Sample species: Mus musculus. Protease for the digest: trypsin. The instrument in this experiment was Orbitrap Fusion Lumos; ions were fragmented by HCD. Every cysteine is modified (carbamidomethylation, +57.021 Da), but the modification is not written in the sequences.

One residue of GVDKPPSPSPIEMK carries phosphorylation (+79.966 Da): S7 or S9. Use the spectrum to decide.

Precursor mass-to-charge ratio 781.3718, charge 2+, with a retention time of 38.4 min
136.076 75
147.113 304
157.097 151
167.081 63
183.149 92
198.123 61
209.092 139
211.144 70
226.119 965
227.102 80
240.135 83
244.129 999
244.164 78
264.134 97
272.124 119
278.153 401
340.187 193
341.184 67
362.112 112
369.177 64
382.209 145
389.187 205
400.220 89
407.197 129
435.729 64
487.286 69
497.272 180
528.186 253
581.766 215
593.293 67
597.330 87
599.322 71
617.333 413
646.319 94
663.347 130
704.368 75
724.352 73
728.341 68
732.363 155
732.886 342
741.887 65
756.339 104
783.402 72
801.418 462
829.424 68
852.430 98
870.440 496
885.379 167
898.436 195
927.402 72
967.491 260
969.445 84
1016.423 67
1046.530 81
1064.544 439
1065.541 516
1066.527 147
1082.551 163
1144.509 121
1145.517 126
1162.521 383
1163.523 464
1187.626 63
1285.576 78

The site is S7: GVDKPPS[Phospho]PSPIEMK. The observation of y_6+ at 704.368 and y_7+ at 801.418 is consistent with S7 and inconsistent with S9.

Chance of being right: 99%
Peaks accounted for: [(147.11, "y_1+"), (157.10, "b_2+"), (183.15, "internal-PI-CO"), (211.14, "internal-PI"), (244.13, "a_3+"), (272.12, "b_3+"), (278.15, "y_2+"), (340.19, "internal-PIE"), (341.18, "internal-DKP"), (362.11, "internal-PPS[Phospho]"), (382.21, "b_4-H2O+"), (389.19, "y_3-H2O+"), (400.22, "b_4+"), (407.20, "y_3+"), (435.73, "y_8-H3PO4++"), (497.27, "b_5+"), (581.77, "y_10++"), (599.32, "y_5-H2O+"), (617.33, "y_5+"), (663.35, "b_7-H3PO4+"), (704.37, "y_6+"), (783.40, "y_7-H2O+"), (801.42, "y_7+"), (870.44, "y_8-H3PO4+"), (927.40, "b_9-H2O+"), (967.49, "y_9-H3PO4+"), (1064.54, "y_10-H3PO4+"), (1065.54, "y_10-H3PO4+ iso1"), (1144.51, "y_10-H2O+"), (1145.52, "y_10-H2O+ iso1"), (1162.52, "y_10+"), (1163.52, "y_10+ iso1")]